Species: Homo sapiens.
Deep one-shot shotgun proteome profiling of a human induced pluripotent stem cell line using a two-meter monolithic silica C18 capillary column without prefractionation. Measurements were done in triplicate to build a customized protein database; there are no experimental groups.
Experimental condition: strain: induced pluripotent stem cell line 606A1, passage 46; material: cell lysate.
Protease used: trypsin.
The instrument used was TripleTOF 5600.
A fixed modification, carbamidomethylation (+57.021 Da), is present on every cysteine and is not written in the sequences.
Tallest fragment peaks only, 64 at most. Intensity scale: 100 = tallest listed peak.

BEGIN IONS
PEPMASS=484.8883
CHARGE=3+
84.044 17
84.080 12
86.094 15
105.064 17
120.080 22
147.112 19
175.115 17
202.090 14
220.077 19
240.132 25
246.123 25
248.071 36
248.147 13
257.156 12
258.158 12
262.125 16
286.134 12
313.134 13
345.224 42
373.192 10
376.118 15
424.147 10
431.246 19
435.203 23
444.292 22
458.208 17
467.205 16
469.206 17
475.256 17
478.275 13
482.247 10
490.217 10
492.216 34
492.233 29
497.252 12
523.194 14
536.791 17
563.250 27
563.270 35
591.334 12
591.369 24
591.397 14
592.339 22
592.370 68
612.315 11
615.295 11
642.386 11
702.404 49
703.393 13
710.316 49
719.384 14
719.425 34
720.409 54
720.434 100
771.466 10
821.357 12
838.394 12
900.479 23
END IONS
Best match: [Acetyl]-GSVSNQQFAGGCAK, 99%
Formula: C59H93N19O22S
Monoisotopic mass: 1451.6463 Da
Precursor error: -2.2 ppm
Explained intensity: 21%
Backbone bonds with an ion: 7 of 13
Protein's organism: Homo sapiens
Order not fixed by the main ion series: G1-V3, S4-Q6, G11-A13
Peaks accounted for: immonium Q-NH3 (84.044), immonium K-NH3 (84.080), immonium F (120.080), y1 (147.112), b3 (286.134), y4 (435.203), b5-H2O (469.206), y5 (492.216), y6 (563.270), y7 (710.316), y8-NH3 (821.357), y8 (838.394)